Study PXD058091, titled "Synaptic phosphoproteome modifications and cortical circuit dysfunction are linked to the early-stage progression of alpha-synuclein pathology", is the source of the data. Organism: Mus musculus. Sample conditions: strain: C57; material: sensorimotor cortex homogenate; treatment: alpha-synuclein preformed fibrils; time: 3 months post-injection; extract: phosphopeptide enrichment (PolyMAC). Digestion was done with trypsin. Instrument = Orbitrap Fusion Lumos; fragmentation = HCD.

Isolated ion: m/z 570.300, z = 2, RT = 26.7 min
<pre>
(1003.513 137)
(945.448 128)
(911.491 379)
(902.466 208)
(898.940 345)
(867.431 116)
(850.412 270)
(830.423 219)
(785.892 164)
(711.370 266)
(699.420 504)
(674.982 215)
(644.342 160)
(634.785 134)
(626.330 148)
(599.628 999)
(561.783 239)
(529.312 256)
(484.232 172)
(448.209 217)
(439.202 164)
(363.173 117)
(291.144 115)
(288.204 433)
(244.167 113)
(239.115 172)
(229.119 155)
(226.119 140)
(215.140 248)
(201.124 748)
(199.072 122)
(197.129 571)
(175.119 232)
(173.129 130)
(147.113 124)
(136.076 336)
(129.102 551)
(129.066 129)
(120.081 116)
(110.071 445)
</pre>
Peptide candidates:
  DISLSEYKGK: 90%
Monoisotopic mass: 1138.5870 Da
Explained intensity: 27%
Bonds covered: 3 of 9
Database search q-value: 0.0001
Protein: Peroxiredoxin-1 (Prdx1, P35700)
Organism: Mus musculus
Peak annotations:
<pre>
(1003.513 137) = ?
(945.448 128) = ?
(911.491 379) = y(8)
(902.466 208) = ?
(898.940 345) = ?
(867.431 116) = ?
(850.412 270) = ?
(830.423 219) = ?
(785.892 164) = ?
(711.370 266) = y(6)
(699.420 504) = ?
(674.982 215) = ?
(644.342 160) = ?
(634.785 134) = ?
(626.330 148) = ?
(599.628 999) = ?
(561.783 239) = precursor-NH3^2
(529.312 256) = ?
(484.232 172) = ?
(448.209 217) = ?
(439.202 164) = ?
(363.173 117) = ?
(291.144 115) = ?
(288.204 433) = ?
(244.167 113) = ?
(239.115 172) = ?
(229.119 155) = b(2)
(226.119 140) = ?
(215.140 248) = ?
(201.124 748) = a(2)
(199.072 122) = ?
(197.129 571) = ?
(175.119 232) = ?
(173.129 130) = ?
(147.113 124) = y(1)
(136.076 336) = Y immonium
(129.102 551) = y(1)-H2O
(129.066 129) = ?
(120.081 116) = ?
(110.071 445) = ?
</pre>